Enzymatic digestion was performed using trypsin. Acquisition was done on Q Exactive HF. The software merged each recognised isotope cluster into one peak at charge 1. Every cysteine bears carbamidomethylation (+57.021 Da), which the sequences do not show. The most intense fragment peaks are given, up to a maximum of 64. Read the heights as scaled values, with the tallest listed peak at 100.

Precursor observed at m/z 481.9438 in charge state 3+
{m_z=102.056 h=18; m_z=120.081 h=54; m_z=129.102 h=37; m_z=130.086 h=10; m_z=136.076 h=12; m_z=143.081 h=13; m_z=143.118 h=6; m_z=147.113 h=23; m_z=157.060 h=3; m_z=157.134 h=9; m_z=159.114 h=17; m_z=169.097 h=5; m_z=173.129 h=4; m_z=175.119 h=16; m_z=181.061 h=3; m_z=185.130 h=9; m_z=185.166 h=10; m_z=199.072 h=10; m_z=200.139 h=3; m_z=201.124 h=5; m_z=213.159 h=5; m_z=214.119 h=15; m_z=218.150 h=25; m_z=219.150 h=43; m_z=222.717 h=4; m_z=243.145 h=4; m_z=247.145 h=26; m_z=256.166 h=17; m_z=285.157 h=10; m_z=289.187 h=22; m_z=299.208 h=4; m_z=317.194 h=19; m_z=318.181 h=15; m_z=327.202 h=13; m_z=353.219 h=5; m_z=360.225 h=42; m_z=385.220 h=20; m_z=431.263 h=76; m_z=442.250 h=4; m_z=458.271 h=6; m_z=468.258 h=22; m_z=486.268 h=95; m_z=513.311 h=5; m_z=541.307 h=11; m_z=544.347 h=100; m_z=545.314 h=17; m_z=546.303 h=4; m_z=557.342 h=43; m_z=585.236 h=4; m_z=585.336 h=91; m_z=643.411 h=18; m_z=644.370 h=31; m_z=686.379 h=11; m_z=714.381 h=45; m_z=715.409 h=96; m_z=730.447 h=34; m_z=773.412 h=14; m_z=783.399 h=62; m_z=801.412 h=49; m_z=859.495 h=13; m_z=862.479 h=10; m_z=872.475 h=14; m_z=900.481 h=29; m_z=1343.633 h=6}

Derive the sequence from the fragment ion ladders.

Neutral mass 1442.810 Da (precursor m/z 481.9438, 3+).

The y series goes from the C-terminus, and its starting value is water plus a proton (19.018):
y1 147.113: +128.095 = K
y2 218.150: +71.037 = A
y3 289.187: +71.037 = A
y4 360.225: +71.038 = A
y5 431.263: +71.038 = A
y6 544.347: +113.084 = L/I
y7 643.411: +99.064 = V
y8 730.447: +87.036 = S
y9 859.495: +129.048 = E
The whole peptide (MH+) lies 584.32 above the last y ion, matching a stretch of undetermined residues

Reading the b ions from the N-terminus, with a proton (1.007) as the start:
b? 385.220: +384.213 = a stretch of undetermined residues
b? 486.268: +101.048 = T
b? 585.336: +99.068 = V
b? 714.381: +129.045 = E
b? 801.412: +87.031 = S
b? 900.481: +99.069 = V

Result: {384.213}TVESVLAAAAK, incomplete where a mass is shown. L is written for L/I.

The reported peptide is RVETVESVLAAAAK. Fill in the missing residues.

384.213: RVE, 384.212 by calculation
Total: 1442.809 Da calculated, 1442.810 Da from the precursor.

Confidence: confident, 99%
Matched peaks:
ion	m/z
y(6)	544.347
b(4)	486.268
b(5)	585.336
y(5)	431.263
b(7)-18	783.399
b(7)	801.412
b(6)	714.381
a(5)	557.342
y(4)	360.225
y(1)-18	129.102
y(8)	730.447
b(8)	900.481
y(2)	218.150
y(1)	147.113
b(4)-18	468.258
y(3)	289.187
b(3)	385.220
y(7)	643.411
E immonium	102.056
internal-LAA	256.166
internal-AAA	214.119
a(7)	773.412
y(9)	859.495
internal-AA	143.081
internal-LAAA	327.202
y(1)-17	130.086
internal-AAAA	285.157
internal-VL-28	185.166
internal-LA	185.130
internal-LA-28	157.134
a(4)	458.271
y(2)-17	201.124
internal-VL	213.159
y(2)-18	200.139